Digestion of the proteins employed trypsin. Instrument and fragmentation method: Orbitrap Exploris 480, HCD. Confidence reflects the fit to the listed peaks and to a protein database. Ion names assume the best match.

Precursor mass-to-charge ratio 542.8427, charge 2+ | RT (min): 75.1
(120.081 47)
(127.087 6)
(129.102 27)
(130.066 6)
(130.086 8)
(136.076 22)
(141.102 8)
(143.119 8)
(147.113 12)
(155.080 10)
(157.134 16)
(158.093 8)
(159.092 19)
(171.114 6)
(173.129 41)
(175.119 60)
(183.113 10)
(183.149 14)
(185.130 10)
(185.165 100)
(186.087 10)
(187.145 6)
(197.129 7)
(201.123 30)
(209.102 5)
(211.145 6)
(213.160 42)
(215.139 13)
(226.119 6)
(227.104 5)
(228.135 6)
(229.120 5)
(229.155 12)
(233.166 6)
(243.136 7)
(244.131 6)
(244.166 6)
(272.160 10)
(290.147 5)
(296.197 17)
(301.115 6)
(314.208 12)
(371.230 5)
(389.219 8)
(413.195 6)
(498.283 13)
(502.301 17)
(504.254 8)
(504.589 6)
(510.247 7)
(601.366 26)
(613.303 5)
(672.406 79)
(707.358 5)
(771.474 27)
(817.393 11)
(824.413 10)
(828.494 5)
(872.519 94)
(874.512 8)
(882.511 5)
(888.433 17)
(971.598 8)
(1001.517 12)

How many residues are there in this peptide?
The peptide has 10 residues.

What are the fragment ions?
m/z 143.119: internal VA-CO
m/z 158.093: y1-NH3
m/z 171.114: internal VA
m/z 173.129: internal VT-CO
m/z 175.119: y1
m/z 183.113: internal VT-H2O
m/z 185.165: a2
m/z 201.123: internal VT
m/z 213.160: b2
m/z 272.160: internal TVA
m/z 290.147: y2
m/z 296.197: b3-H2O
m/z 314.208: b3
m/z 371.230: internal VTVA
m/z 389.219: y3
m/z 502.301: y4
m/z 601.366: y5
m/z 672.406: y6
m/z 771.474: y7
m/z 872.519: y8
m/z 971.598: y9

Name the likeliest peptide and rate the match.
{"LVTVAVLVDR": "99%"}

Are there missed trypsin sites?
The peptide contains none.

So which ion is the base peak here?
m/z 185.165 is labelled a2, which refers to the first 2 residues (LV), charge 1+, minus CO.

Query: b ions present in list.
b2 and b3.